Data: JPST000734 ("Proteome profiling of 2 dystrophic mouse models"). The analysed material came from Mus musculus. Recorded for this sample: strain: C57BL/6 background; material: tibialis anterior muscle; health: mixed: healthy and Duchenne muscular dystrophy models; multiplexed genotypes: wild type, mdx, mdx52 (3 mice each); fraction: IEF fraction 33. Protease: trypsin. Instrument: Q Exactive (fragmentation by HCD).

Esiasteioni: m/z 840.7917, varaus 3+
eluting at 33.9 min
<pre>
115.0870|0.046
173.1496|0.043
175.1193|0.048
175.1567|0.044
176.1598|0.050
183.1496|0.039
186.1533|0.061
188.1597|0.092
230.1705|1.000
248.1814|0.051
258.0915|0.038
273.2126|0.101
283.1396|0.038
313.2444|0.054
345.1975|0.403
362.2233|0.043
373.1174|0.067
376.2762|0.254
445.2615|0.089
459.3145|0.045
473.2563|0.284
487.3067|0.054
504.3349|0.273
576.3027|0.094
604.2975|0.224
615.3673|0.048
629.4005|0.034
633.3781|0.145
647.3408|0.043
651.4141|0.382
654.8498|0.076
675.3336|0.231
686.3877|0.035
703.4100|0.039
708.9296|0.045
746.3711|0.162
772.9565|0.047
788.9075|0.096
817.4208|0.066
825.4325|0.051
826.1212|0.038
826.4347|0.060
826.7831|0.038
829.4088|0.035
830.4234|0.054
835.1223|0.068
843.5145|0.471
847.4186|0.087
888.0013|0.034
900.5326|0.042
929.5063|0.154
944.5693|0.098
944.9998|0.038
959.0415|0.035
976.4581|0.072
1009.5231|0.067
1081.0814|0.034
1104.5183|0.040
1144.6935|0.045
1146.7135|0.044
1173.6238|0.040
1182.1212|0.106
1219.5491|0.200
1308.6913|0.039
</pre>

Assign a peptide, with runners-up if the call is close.
* (+229.16)-DQMAATEQDK(+229.16)TPLQ(+0.98)QK(+229.16): 0.99

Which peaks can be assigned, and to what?
376.2762	y1
504.3349	y2
633.3781	y3
843.5145	y5
944.5693	y6
651.4141	y7²⁺
708.9296	y8²⁺
772.9565	y9²⁺
888.0013	y11²⁺
959.0415	y13²⁺
345.1975	b1
473.2563	b2
604.2975	b3
675.3336	b4
746.3711	b5
847.4186	b6
976.4581	b7
1104.5183	b8
1219.5491	b9
788.9075	b10²⁺
487.3067	y2-NH3
615.3673	y3-H2O
829.4088	b6-H2O
830.4234	b11-H2O²⁺
445.2615	a2
576.3027	a3
647.3408	a4
835.1223	p-NH3³⁺
459.3145	int. K(+229.16)T
230.1705	tag ion

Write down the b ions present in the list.
b1, b2, b3, b4, b5, b6, b7, b8, b9 and b10.

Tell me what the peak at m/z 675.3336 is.
Peak m/z 675.3336 -> b4: the first 4 residues (DQMA), charge 1+.